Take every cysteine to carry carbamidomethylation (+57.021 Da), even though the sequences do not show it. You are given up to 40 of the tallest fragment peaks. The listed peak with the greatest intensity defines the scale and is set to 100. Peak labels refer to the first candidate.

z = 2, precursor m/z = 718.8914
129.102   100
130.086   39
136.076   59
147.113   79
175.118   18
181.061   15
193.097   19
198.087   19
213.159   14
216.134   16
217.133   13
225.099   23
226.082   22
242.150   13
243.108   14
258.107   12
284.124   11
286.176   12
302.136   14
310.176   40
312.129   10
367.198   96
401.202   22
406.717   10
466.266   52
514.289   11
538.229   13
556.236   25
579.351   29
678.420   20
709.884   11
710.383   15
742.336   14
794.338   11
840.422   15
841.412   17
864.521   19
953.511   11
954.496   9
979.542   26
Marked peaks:
mz,ion
129.102,y1-H2O
130.086,y1-NH3
136.076,Imm-Y
147.113,y1
213.159,int VL
216.134,int SK
225.099,b2-H2O
226.082,b2-NH3
243.108,b2
284.124,int DSV-H2O
286.176,int SVV
302.136,int DSV
310.176,y2
312.129,b3-H2O
367.198,y3
401.202,int DSVV
466.266,y4
556.236,b5-NH3
579.351,y5
678.420,y6
709.884,precursor-H2O++
710.383,precursor-NH3++
742.336,b7-NH3
840.422,b8-H2O
841.412,b8-NH3
864.521,y8
953.511,b9-H2O
954.496,b9-NH3
979.542,y9
Candidate: QNSKDSVVLVGYK - 99%
Chemical formula: C63H105N17O21 | Explained intensity: 84% | Backbone bonds with an ion: 9 of 12 | Order not fixed by the main ion series: Q1-N2, S3-K4, S6-V7

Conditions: Experimental condition: run type: standard. For these spectra the fragmentation method was HCD. These are synthetic peptides, not a digest.